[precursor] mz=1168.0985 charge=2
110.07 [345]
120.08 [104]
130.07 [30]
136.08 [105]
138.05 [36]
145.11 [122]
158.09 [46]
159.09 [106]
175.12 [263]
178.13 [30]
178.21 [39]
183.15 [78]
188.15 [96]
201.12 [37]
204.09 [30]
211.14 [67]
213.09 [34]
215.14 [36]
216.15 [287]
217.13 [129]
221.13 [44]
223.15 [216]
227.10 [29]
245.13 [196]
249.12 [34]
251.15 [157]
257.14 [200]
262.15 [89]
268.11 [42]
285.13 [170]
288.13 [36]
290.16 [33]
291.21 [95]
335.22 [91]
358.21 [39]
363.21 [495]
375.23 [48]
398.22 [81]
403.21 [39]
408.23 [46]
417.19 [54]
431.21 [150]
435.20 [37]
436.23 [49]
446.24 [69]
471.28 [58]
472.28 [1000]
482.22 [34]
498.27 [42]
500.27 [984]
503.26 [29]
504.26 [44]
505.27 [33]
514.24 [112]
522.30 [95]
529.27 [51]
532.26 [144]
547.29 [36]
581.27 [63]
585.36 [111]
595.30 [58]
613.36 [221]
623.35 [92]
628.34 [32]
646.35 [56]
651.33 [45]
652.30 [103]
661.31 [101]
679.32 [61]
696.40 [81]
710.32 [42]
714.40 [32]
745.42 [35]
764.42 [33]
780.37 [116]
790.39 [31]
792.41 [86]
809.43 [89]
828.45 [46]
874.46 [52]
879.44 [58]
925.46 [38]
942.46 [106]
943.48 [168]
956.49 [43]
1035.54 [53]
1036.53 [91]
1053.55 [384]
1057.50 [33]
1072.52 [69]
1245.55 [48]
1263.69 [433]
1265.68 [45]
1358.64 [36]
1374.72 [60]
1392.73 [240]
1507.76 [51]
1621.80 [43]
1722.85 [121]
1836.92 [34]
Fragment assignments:
y1: 175.12
y2: 262.15
y3: 375.23
y4: 522.30
y5: 623.35
y6: 809.43
y7: 956.49
y8: 1053.55
y10: 1263.69
y11: 1392.73
y12: 1507.76
y13: 1621.80
y14: 1722.85
b1: 216.15
b2: 363.21
b3: 500.27
b4: 613.36
b5: 714.40
b6: 828.45
b7: 943.48
b8: 1072.52
y1-NH3: 158.09
y3-NH3: 358.21
y4-NH3: 505.27
y6-NH3: 792.41
y8-H2O: 1035.54
y8-NH3: 1036.53
y11-H2O: 1374.72
b5-H2O: 696.40
b7-H2O: 925.46
a1: 188.15
a2: 335.22
a3: 472.28
a4: 585.36
int(PI-CO): 183.15
int(LS): 201.12
int(PI): 211.14
int(IT): 215.14
int(PF-CO): 217.13
int(TF-CO): 221.13
int(HI-CO): 223.15
int(EP): 227.10
int(PF): 245.13
int(TF): 249.12
int(HI): 251.15
int(FH-CO): 257.14
int(FH): 285.13
int(WT): 288.13
int(FHI): 398.22
int(FWT-H2O): 417.19
int(PFW): 431.21
int(FWT): 435.20
int(PFWT): 532.26
int(PFWTF): 679.32
imm H: 110.07
imm F: 120.08
imm W: 159.09
tag ion: 145.11
Sequences that fit:
  [iTRAQ4plex]-AFHITNDEPIPFWTFLSR	0.99
PTMs: an iTRAQ 4-plex tag on the N-terminus
Monoisotopic mass: 2334.1919 Da
Precursor mass error: -4.0 ppm
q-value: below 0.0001
Protein: Sterol-4-alpha-carboxylate 3-dehydrogenase, decarboxylating (Nsdhl, Q9R1J0)
Position in protein: 253-270
Protein's organism: Mus musculus
Measured neutral mass: 2334.182 Da

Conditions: The sample analysed here came from Mus musculus. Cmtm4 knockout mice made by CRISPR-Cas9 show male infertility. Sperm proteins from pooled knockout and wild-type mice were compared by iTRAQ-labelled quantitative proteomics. Proteins were proteolysed with trypsin. The measurements were made on Q Exactive.